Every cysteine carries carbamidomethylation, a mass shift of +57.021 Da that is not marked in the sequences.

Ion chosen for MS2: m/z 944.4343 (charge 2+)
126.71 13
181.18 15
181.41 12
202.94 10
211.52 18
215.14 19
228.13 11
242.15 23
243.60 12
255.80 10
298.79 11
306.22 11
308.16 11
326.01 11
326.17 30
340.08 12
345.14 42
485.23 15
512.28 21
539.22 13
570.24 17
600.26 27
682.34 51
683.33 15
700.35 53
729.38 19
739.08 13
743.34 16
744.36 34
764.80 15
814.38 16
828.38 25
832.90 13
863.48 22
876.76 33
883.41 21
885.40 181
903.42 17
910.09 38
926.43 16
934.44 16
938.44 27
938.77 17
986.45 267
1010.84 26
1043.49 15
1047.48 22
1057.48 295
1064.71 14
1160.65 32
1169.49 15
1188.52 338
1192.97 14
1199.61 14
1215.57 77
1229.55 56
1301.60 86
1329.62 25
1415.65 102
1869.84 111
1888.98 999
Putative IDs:
#1 EITENLMATGDLDQDGR[Label:13C(6)15N(4)]: 0.99
Formula: C69[13C]6H124N18[15N]4O32S
Theoretical neutral mass: 1886.8555 Da
Mass error: -0.8 ppm
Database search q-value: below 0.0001
Protein match: Plastin-2 (LCP1, P13796)
Residues: 52-68
Neutral mass: 1886.854 Da
Peak labels:
126.71 13 unassigned
181.18 15 unassigned
181.41 12 unassigned
202.94 10 unassigned
211.52 18 unassigned
215.14 19 a2
228.13 11 internal-NL
242.15 23 y2
243.60 12 unassigned
255.80 10 unassigned
298.79 11 unassigned
306.22 11 unassigned
308.16 11 unassigned
326.01 11 unassigned
326.17 30 b3-H2O
340.08 12 unassigned
345.14 42 internal-TEN
485.23 15 y4
512.28 21 unassigned
539.22 13 unassigned
570.24 17 b5-NH3
600.26 27 y5
682.34 51 b6-H2O
683.33 15 b6-NH3
700.35 53 b6
729.38 19 unassigned
739.08 13 unassigned
743.34 16 unassigned
744.36 34 unassigned
764.80 15 unassigned
814.38 16 b7-NH3
828.38 25 y7
832.90 13 unassigned
863.48 22 unassigned
876.76 33 unassigned
883.41 21 unassigned
885.40 181 y8
903.42 17 unassigned
910.09 38 unassigned
926.43 16 unassigned
934.44 16 unassigned
938.44 27 unassigned
938.77 17 unassigned
986.45 267 y9
1010.84 26 unassigned
1043.49 15 unassigned
1047.48 22 unassigned
1057.48 295 y10
1064.71 14 unassigned
1160.65 32 unassigned
1169.49 15 unassigned
1188.52 338 y11
1192.97 14 unassigned
1199.61 14 unassigned
1215.57 77 unassigned
1229.55 56 unassigned
1301.60 86 y12
1329.62 25 unassigned
1415.65 102 y13
1869.84 111 unassigned
1888.98 999 unassigned

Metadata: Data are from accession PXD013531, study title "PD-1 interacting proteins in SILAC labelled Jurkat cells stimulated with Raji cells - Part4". The sample material stems from Homo sapiens. Sample conditions: strain: Jurkat T cells with heavy-labelled Raji B cells; material: PD-1-OST affinity-purified complexes from cell lysate; extract: Strep-Tactin affinity purification. Proteins were subjected to digestion with trypsin. The data come from Orbitrap Fusion Lumos. Fragment peaks have been charge-reduced to 1+ wherever their charge could be determined.